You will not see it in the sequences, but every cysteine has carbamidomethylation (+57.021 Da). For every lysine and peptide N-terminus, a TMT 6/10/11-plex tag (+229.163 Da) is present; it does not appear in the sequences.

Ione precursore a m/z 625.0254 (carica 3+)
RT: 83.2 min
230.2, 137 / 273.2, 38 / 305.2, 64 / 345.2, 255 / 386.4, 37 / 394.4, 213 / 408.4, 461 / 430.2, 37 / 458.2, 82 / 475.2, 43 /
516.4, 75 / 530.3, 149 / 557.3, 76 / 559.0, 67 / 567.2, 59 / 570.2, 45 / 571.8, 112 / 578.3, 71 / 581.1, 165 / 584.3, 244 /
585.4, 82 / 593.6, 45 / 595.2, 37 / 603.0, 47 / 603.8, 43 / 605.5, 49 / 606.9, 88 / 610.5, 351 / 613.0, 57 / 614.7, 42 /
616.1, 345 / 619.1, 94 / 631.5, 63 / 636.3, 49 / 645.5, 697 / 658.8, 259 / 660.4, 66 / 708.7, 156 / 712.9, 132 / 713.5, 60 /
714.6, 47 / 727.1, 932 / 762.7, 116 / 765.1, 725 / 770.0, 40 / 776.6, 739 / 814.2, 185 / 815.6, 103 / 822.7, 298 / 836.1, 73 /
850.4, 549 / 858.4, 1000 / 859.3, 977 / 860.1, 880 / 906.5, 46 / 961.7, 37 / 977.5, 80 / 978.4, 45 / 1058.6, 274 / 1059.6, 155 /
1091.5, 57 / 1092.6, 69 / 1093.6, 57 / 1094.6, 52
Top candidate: DLKPFTEYVFR
Confidence in the match: very strong
PTMs: only the fixed ones
Elemental formula: C84[13C]8H139N17[15N]2O22
Calculated monoisotopic mass: 1872.0551 Da
Intensity explained: 44%
Bond coverage: 9 of 10
Taxon: Homo sapiens
Termini: one end was not made by the enzyme
Residues the ladder does not order: P4-F5
Identified fragments: 584.3 = y4, 713.5 = y5, 814.2 = y6, 1058.6 = y8, 708.7 = y9++, 765.1 = y10++, 345.2 = b1, 458.2 = b2, 815.6 = b3, 581.1 = b6++, 645.5 = b7++, 727.1 = b8++, 776.6 = b9++, 850.4 = b10++, 305.2 = y2-NH3, 571.8 = b6-H2O++, 430.2 = a2, 619.1 = precursor-H2O+++, 585.4 = y4 isotope

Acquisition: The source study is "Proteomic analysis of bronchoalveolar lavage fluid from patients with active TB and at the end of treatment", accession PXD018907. Sample: Homo sapiens. Recorded for this sample: material: bronchoalveolar lavage fluid supernatant; mixed groups: active TB pretreatment and end of treatment in one TMT set; extract: albumin and IgG depleted, C18 StageTip fractionated peptides; fraction: fraction 8. The protein sample was treated with trypsin for digestion. How were the spectra acquired? On Orbitrap Fusion Lumos, using CID. Low-resolution MS/MS; allow 0.5 m/z on fragment masses.